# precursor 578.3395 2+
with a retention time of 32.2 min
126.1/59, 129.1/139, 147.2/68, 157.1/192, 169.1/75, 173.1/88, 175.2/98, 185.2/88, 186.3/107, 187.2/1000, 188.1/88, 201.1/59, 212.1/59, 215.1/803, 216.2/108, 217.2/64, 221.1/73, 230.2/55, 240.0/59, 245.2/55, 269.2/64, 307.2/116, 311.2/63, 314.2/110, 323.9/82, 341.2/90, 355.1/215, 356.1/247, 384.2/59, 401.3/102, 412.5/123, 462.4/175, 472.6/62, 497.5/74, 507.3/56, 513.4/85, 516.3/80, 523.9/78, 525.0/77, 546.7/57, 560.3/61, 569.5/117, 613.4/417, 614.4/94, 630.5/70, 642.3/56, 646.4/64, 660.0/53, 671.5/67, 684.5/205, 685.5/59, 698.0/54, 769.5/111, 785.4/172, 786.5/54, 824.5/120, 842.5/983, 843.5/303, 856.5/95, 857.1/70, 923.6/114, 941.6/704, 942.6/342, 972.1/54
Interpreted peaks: 175.2 y1, 401.3 y3, 516.3 y4, 613.4 y5, 307.2 y5++, 684.5 y6, 785.4 y7, 842.5 y8, 941.6 y9, 215.1 b2, 314.2 b3, 157.1 y1-H2O, 824.5 y8-H2O, 923.6 y9-H2O, 462.4 y9-H2O++, 187.2 a2, 569.5 precursor-H2O++, 614.4 y5 13C, 685.5 y6 13C, 786.5 y7 13C, 843.5 y8 13C, 942.6 y9 13C
Possible identities:
#1 TLVGTAPDIIR (99%)
Modifications: none
Precursor error: -1.3 ppm
Stretches of unproven order: T1-L2

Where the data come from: Conditions of this sample: organism: Ruminiclostridium cellulolyticum + Desulfovibrio vulgaris + Methanospirillum hungatei + Methanosaeta concilii; strain: H10 + Hildenborough + JF-1 + GP6; material: cells (quad-culture cell pellet); medium: modified VM medium with 10 g/L cellulose. The digest was prepared with trypsin. Instrument: LTQ Orbitrap Elite (fragmentation by HCD). Fragments were measured at unit resolution, so match them within 0.5 m/z.